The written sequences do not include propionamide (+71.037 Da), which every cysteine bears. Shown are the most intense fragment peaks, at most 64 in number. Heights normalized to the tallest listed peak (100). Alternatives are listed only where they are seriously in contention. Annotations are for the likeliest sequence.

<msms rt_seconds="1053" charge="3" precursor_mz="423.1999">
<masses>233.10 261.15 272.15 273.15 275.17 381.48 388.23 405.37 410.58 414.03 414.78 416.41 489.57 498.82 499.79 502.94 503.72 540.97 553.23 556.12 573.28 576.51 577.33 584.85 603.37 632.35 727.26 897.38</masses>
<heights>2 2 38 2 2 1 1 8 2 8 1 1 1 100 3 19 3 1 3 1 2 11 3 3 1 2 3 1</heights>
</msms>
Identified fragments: 272.15 = y2; 584.85 = y11^2; 498.82 = b10^2; 576.51 = y11-NH3^2
Match: VGICGEHGGDPR
Confidence in the match: 90%
Formula: C51H82N18O18S
Calculated mass: 1266.5775 Da
Error: +0.3 ppm
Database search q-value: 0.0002
Measured neutral mass: 1266.578 Da

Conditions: Recorded for this sample: run type: fraction series; organism: Methanosaeta and Candidatus Velamenicoccus archaeovorus (enrichment culture); material: cells; medium: methanogenic medium with limonene as carbon source; extract: 10 000 S pellet (10kS cells); fraction: gel slice 02. Proteolysis: trypsin. The mass spectrometer used was LTQ Orbitrap Velos, with CID as the fragmentation method. The fragment scans are low resolution (about ±0.5 m/z).